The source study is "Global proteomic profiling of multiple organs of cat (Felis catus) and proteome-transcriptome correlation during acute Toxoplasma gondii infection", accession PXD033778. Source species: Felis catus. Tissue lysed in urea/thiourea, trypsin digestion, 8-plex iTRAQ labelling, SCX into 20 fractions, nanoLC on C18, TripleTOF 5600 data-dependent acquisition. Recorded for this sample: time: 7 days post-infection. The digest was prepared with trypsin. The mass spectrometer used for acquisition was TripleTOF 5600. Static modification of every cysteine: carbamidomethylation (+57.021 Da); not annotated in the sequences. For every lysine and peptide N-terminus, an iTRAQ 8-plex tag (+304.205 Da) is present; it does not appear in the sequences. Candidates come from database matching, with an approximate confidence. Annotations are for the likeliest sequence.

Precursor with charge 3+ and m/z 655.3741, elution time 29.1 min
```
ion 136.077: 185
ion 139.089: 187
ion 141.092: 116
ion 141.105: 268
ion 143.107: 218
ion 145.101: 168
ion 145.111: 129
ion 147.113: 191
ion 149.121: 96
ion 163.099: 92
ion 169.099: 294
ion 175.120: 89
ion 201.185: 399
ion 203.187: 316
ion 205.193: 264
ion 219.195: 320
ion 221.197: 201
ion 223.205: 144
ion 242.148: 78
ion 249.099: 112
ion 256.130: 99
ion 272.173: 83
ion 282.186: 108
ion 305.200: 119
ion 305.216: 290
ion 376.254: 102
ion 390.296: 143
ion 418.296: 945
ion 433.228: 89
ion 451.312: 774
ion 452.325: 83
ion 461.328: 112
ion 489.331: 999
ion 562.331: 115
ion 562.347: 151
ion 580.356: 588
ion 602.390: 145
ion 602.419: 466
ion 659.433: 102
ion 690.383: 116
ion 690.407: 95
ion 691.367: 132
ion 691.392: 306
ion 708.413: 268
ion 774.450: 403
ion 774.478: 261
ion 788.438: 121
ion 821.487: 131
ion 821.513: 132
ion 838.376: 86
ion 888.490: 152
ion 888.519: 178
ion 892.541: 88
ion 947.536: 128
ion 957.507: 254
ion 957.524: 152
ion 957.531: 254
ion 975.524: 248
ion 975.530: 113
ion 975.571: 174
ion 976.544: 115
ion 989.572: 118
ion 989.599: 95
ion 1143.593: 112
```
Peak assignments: b2 at 489.331 | b1 at 418.296 | y1 at 451.312 | y2 at 580.356 | b3 at 602.419 | y3-NH3 at 691.392 | y3 at 708.413 | b5 at 774.478 | b7-H2O at 957.531 | b6 at 888.519 | y2-H2O at 562.347 | a1 at 390.296 | y4 at 821.513 | b7 at 975.530 | b4 at 659.433 | int(SPA) at 256.130 | y6 at 989.599 | y3-H2O at 690.407 | y5 at 892.541 | int(LQ) at 242.148
Suggested sequence: LALGDNSPALQEK 99%
Elemental formula: C72[13C]14H146N22[15N]2O27
Matched intensity: 45%
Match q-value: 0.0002
Taxon: Felis catus
Measured neutral mass: 1963.100 Da
Order not shown by the fragments: none